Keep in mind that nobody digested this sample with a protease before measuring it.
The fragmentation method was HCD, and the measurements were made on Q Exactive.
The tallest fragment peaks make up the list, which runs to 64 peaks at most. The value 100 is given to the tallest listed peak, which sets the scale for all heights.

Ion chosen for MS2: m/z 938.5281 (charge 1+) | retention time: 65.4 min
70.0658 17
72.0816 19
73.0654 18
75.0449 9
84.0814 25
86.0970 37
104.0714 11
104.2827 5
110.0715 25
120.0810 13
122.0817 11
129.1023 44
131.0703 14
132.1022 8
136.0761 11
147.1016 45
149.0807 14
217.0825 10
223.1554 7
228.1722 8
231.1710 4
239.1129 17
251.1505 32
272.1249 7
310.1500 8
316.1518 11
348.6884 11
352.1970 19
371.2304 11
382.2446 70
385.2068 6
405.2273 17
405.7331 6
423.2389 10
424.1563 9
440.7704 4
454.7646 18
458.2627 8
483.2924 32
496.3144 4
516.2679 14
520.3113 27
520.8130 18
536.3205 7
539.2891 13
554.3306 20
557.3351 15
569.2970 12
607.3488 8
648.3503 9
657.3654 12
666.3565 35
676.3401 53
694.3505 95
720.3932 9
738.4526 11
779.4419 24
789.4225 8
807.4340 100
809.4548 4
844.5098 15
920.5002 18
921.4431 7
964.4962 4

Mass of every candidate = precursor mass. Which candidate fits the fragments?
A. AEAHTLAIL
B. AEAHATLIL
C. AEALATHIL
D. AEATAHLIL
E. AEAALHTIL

AEALATHIL, candidate C.

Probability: 99%
Peaks accounted for: 86.0970: imm L/I, 110.0715: imm H, 132.1022: y1, 223.1554: HI-CO internal, 239.1129: TH internal, 251.1505: HI internal, 272.1249: b3, 310.1500: ATH internal, 352.1970: THI internal, 382.2446: y3, 385.2068: b4, 483.2924: y4, 536.3205: y5-H2O, 539.2891: b6-H2O, 554.3306: y5, 666.3565: a7, 676.3401: b7-H2O, 694.3505: b7, 738.4526: y7, 779.4419: a8, 789.4225: b8-H2O, 807.4340: b8